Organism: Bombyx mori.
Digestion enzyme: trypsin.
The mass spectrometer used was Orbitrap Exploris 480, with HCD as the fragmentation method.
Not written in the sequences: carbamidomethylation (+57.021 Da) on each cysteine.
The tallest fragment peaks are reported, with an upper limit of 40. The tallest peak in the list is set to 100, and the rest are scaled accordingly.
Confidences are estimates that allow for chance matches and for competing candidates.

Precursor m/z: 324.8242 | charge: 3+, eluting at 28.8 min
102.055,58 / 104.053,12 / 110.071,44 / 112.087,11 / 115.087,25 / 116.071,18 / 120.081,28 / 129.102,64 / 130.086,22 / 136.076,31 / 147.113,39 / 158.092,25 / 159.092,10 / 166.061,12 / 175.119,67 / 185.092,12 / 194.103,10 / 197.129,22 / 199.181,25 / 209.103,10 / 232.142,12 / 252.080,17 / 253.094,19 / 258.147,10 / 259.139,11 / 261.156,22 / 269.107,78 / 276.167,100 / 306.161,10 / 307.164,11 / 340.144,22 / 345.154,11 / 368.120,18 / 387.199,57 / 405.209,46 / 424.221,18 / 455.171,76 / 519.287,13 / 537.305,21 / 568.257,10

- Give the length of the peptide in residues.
  A total of 8 residues.

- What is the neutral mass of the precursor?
  Applying (m/z − 1.00728) × 3 yields 971.451 Da.

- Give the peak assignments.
  - y1, 175.12
- y2, 276.17
- y3, 405.21
- b2, 269.11
- b3, 340.14
- b4, 455.17
- b5, 568.26
- y1-NH3, 158.09
- y2-NH3, 259.14
- y3-H2O, 387.20
- y3-H2O^2+, 194.10
- internal HA, 209.10
- immonium E, 102.06
- immonium M, 104.05
- immonium H, 110.07
- immonium R-NH3, 112.09

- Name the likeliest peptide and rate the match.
  MHADIETR (prob. 0.99)

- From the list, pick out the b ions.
  b2, b3, b4 and b5.